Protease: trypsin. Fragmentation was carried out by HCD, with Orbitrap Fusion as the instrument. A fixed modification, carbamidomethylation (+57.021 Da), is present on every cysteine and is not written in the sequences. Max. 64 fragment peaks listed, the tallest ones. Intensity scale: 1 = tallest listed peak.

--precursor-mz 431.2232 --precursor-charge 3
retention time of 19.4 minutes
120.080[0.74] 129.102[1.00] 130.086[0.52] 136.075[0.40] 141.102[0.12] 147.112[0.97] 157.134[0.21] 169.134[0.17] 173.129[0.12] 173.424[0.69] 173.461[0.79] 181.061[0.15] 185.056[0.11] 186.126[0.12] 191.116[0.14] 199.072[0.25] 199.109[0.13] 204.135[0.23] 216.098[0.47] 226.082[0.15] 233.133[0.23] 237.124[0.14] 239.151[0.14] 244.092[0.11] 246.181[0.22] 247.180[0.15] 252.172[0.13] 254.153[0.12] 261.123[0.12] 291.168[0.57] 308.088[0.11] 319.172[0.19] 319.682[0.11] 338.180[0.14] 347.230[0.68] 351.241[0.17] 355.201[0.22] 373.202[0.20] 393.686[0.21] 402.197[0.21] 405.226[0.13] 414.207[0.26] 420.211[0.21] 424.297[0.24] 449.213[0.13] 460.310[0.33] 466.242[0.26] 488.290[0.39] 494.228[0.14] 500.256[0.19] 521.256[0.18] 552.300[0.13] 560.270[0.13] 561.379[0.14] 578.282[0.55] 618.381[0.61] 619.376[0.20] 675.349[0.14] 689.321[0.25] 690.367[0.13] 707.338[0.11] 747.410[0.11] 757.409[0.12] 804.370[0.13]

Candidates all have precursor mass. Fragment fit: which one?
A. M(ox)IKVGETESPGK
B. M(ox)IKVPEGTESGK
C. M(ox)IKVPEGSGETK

B, peptide M(ox)IKVPEGTESGK. b and y ions matched: 5 for A, 9 for B and 6 for C.

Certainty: 99%
Labelled peaks: 147.112 (y1 +K), 204.135 (y2 +G), 291.168 (y3 +S), 420.211 (y4 +E), 521.256 (y5 +T), 578.282 (y6 +G), 804.370 (y8 +PE), 261.123 (b2 +M(ox)I), 488.290 (b4 +KV), 129.102 (y1-H2O), 130.086 (y1-NH3), 402.197 (y4-H2O), 560.270 (y6-H2O), 689.321 (y7-H2O), 393.686 (y8-H2O++), 233.133 (a2)